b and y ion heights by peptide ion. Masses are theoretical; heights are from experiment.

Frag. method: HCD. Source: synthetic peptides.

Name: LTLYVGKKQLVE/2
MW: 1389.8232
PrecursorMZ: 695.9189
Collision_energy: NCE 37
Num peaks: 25
148.060 21 y1
215.139 100 b2
247.129 27 y2
328.223 16 b3
401.245 2 y7++
450.779 8 y8++
452.287 5 b8++
488.271 6 y4
491.286 9 b4
516.316 2 b9++
532.311 13 y9++
572.858 1 b10++
588.853 6 y10++
590.355 2 b5
616.366 26 y5
622.392 2 b11++
639.377 6 y11++
744.461 9 y6
801.483 47 y7
900.551 29 y8
903.566 5 b8
1031.625 10 b9
1063.615 19 y9
1144.709 3 b10
1176.699 6 y10

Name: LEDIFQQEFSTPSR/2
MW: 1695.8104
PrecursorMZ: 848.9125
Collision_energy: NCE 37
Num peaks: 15
175.119 13 y1
243.134 37 b2
262.151 2 y2
358.161 100 b3
359.204 38 y3
471.245 4 b4
547.283 20 y5
618.313 2 b5
694.352 28 y6
823.394 23 y7
951.453 29 y8
1079.512 25 y9
1226.580 39 y10
1339.664 4 y11
1454.691 8 y12

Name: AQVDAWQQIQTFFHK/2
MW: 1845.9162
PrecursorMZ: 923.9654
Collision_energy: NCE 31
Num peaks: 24
147.113 3 y1
200.103 100 b2
284.172 28 y2
299.171 13 b3
414.198 12 b4
431.240 20 y3
485.235 21 b5
578.309 18 y4
671.315 14 b6
679.356 31 y5
717.370 3 y11++
774.883 3 y12++
799.373 7 b7
807.415 29 y6
824.418 12 y13++
920.499 33 y7
927.432 4 b8
1040.516 7 b9
1048.557 41 y8
1176.616 40 y9
1362.695 42 y10
1433.732 19 y11
1548.759 29 y12
1647.828 11 y13

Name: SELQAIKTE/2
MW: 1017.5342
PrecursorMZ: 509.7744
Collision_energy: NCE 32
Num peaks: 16
148.060 10 y1
217.082 100 b2
249.108 18 y2
330.166 15 b3
345.195 3 y6++
377.203 58 y3
401.737 3 y7++
458.225 4 b4
490.287 19 y4
529.262 10 b5
561.324 51 y5
642.346 2 b6
689.383 21 y6
802.467 21 y7
871.488 3 b8
931.509 1 y8

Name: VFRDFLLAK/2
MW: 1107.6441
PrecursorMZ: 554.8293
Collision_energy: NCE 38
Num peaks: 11
147.113 51 y1
218.150 37 y2
247.144 3 b2
331.234 7 y3
403.245 6 b3
518.272 22 b4
665.341 48 b5
778.425 100 b6
891.509 46 b7
962.546 13 b8
1009.583 3 y8

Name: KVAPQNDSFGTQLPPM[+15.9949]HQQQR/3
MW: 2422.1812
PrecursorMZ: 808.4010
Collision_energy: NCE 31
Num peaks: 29
175.119 6 y1
228.171 2 b2
299.208 25 b3
303.178 1 y2
348.680 2 y5++
431.236 2 y3
470.725 6 y7++
519.251 100 y8++
522.759 2 b10++
559.295 6 y4
573.283 8 b11++
575.793 7 y9++
637.312 9 b12++
693.854 8 b13++
696.354 8 y5
753.389 5 b7
840.421 2 b8
843.389 1 y6
940.442 22 y7
950.442 2 y16++
987.489 6 b9
1037.495 77 y8
1044.511 7 b10
1062.998 16 y18++
1098.516 5 y19++
1145.559 8 b11
1150.579 2 y9
1273.617 11 b12
1386.701 17 b13

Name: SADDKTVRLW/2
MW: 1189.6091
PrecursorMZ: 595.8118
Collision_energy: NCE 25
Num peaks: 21
159.076 25 b2
205.097 13 y1
274.103 16 b3
318.181 12 y2
389.130 28 b4
401.750 17 y6++
437.225 20 b8++
459.264 59 y7++
474.282 19 y3
493.767 48 b9++
516.777 87 y8++
552.296 24 y9++
573.351 31 y4
618.273 11 b6
674.398 100 y5
717.341 6 b7
802.493 37 y6
873.442 11 b8
917.520 21 y7
986.527 9 b9
1032.547 25 y8